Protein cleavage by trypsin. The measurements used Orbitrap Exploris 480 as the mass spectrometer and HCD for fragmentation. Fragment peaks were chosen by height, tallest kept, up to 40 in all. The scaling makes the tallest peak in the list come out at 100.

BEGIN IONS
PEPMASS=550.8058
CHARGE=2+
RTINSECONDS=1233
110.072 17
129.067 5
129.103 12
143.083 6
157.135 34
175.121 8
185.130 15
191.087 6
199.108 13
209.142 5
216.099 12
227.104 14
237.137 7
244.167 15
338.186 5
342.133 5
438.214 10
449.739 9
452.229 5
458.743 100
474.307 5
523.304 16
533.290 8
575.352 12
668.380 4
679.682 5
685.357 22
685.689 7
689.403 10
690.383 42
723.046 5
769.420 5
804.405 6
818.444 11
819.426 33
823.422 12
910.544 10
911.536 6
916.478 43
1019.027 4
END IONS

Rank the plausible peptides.
ALPEDTSVLR
Confidence in the match: firm, 99%

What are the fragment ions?
m/z 157.14: a_2
m/z 175.12: y_1
m/z 185.13: b_2
m/z 199.11: internal-PE-CO
m/z 227.10: internal-PE
m/z 342.13: internal-PED
m/z 449.74: y_8-H2O++
m/z 458.74: y_8++
m/z 474.31: y_4
m/z 575.35: y_5
m/z 690.38: y_6
m/z 819.43: y_7
m/z 916.48: y_8

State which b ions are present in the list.
b2.

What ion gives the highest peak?
The signal at m/z 458.743 corresponds to y_8++, namely the last 8 residues (PEDTSVLR), charge 2+.